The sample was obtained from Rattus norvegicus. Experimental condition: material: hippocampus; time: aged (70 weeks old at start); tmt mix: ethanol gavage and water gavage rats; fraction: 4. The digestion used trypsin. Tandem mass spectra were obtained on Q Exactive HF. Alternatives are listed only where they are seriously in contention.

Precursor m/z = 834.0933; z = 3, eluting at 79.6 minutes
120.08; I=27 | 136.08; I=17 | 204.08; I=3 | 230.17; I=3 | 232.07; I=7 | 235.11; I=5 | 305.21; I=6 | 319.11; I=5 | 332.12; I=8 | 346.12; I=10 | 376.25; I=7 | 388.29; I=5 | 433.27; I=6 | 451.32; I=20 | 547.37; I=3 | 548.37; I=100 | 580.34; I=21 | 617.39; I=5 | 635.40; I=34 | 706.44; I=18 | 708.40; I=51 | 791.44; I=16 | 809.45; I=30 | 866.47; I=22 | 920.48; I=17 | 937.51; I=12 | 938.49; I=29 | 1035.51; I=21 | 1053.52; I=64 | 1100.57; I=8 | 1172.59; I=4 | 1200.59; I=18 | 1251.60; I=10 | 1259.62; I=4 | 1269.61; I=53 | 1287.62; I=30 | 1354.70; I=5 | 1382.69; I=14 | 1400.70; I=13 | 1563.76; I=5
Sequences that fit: {"(tmtpro)-AGFQTEDFSLYAC(cam)ASPK(tmtpro)": "99%"}
Theoretical neutral mass: 2499.2601 Da
Precursor error: -0.8 ppm
Backbone bonds with an ion: 16 of 16
Protein: non-specific serine/threonine protein kinase (Braf, A0ABK0LDY4)
Species: Rattus norvegicus
Measured neutral mass: 2499.258 Da
Fragment assignments:
451.32	y1+
548.37	y2+
635.40	y3+
706.44	y4+
866.47	y5+
937.51	y6+
1100.57	y7+
376.25	b1+
433.27	b2+
580.34	b3+
708.40	b4+
809.45	b5+
938.49	b6+
1053.52	b7+
1200.59	b8+
1287.62	b9+
1400.70	b10+
1563.76	b11+
617.39	y3-H2O+
791.44	b5-H2O+
920.48	b6-H2O+
1035.51	b7-H2O+
1269.61	b9-H2O+
1382.69	b10-H2O+
1172.59	a8+
1259.62	a9+
204.08	int(AC(cam)-CO)
232.07	int(AC(cam))
235.11	int(FS)
319.11	int(C(cam)AS)
346.12	int(TED)
120.08	imm F
136.08	imm Y
305.21	whole tag